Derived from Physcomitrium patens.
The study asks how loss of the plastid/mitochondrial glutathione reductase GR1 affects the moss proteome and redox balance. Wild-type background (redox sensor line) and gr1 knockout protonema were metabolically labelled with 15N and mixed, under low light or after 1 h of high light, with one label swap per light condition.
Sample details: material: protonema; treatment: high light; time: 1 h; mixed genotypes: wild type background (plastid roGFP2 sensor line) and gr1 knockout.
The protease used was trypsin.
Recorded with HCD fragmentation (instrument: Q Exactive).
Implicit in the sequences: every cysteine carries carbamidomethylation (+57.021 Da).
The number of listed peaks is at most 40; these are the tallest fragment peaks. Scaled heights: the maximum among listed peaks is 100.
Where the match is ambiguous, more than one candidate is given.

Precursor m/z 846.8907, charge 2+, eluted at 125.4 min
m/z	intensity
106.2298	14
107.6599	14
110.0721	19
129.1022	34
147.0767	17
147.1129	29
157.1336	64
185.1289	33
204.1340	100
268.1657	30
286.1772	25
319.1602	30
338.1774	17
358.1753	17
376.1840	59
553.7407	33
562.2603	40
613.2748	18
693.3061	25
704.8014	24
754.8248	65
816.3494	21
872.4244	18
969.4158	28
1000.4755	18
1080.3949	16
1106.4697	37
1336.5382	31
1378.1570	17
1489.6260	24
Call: ALTATEHFEMWGDGK
Confidence: near certain, 99%
Modified residues: none; Formula: C75H109N19O24S; Bonds covered: 10 of 14; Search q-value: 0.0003; Protein match: NAD-dependent epimerase/dehydratase domain-containing protein (LOC112276157, A9TIB8); Location: 224-238; Precursor neutral mass: 1691.767 Da; Order not fixed by the main ion series: A1-L2, A4-E6, F8-E9
Interpreted peaks:
mz,ion
204.13,y2
754.82,y13^2
157.13,a2
376.18,y4
562.26,y5
1106.47,y9
129.10,y1-H2O
185.13,b2
553.74,y9^2
268.17,b3-H2O
319.16,y3
147.11,y1
969.42,y8
693.31,y6
286.18,b3
1489.63,b13
110.07,immonium H
1000.48,b9
358.18,y4-H2O